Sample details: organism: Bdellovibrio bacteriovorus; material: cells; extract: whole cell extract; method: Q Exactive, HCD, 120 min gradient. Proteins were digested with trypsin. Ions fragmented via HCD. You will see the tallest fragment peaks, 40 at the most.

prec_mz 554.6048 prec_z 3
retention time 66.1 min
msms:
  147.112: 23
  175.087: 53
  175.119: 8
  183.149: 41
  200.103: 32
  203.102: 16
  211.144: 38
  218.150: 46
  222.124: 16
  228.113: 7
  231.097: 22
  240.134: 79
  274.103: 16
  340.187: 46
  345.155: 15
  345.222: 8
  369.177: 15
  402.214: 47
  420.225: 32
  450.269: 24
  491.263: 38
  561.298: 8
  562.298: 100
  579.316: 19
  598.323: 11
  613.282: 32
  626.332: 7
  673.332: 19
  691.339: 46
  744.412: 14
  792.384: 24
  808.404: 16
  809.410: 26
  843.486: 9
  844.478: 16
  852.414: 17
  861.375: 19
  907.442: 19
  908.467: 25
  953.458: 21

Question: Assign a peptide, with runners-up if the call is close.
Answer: EKPLETGDTEAAW[Oxidation]AK (prob. 90%)

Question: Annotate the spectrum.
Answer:
mz,ion
147.112,y1 +K
218.150,y2 +A
420.225,y3 +W[Oxidation]
491.263,y4 +A
562.298,y5 +A
691.339,y6 +E
792.384,y7 +T
402.214,y3-H2O
673.332,y6-H2O
240.134,b2-H2O
450.269,b4-H2O
579.316,b5-H2O
852.414,b8-H2O
953.458,b9-H2O
613.282,b12-NH3++
183.149,int PL-CO
203.102,int ET-CO
211.144,int PL
231.097,int ET
274.103,int TGD
340.187,int PLE
345.155,int AAW[Oxidation]

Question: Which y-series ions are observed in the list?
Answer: y1, y2, y3, y4, y5, y6 and y7.

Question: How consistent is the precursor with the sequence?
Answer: The deviation from the calculated m/z of 554.6054 is -1.1 ppm.

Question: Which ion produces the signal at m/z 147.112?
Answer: m/z 147.112, ion y1, the last residue (K), charge 1+.

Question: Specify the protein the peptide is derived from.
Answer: Peptidoglycan-associated lipoprotein (pal, A0A1Z3NBG7, Bdellovibrio bacteriovorus), residues 144 to 158.